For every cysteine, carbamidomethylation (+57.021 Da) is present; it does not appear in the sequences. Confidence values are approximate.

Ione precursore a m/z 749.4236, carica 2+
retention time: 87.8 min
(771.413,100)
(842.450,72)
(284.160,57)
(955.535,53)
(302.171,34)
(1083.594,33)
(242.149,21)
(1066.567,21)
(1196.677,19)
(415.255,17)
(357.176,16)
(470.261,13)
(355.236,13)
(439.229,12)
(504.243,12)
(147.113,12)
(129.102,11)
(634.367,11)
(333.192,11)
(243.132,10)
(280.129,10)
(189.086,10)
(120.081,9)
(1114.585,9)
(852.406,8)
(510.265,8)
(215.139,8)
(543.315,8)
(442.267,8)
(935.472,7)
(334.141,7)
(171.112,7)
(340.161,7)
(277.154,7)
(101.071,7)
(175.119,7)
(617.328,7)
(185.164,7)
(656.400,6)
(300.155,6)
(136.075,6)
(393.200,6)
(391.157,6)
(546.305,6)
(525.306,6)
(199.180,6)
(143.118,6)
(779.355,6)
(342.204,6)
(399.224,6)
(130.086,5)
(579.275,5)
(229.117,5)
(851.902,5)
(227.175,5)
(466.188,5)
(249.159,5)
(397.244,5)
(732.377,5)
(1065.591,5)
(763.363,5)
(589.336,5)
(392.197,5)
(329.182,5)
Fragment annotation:
ion	m/z
immonium Q	101.071
y1-H2O	129.102
y1-NH3	130.086
y1	147.113
b2	189.086
int IL-CO	199.180
int TI	215.139
int IL	227.175
int LQ	242.149
b3-H2O	284.160
b3	302.171
y2	333.192
int PQN	340.161
int ILQ	355.236
b4-H2O	397.244
b4	415.255
int PQNV	439.229
b5-H2O	525.306
b5	543.315
y4	546.305
b6	656.400
y6	771.413
y7	842.450
y8	955.535
y9-NH3	1066.567
y9	1083.594
y10	1196.677
Interpretation: STILQLAPQNVWK
Estimated probability: 0.99
Chemical formula: C69H112N18O19; Calculated monoisotopic mass: 1496.8351 Da; Mass error: -1.6 ppm; Matched intensity: 68%; Bonds covered: 9 of 12; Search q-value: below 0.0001; Residues whose order the peaks leave open: S1-T2, P8-Q9, N10-V11

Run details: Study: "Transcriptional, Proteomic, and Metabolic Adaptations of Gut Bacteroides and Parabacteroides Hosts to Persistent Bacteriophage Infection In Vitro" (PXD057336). The peptides come from proteins digested with trypsin. Recorded with HCD fragmentation (instrument: Orbitrap Exploris 480).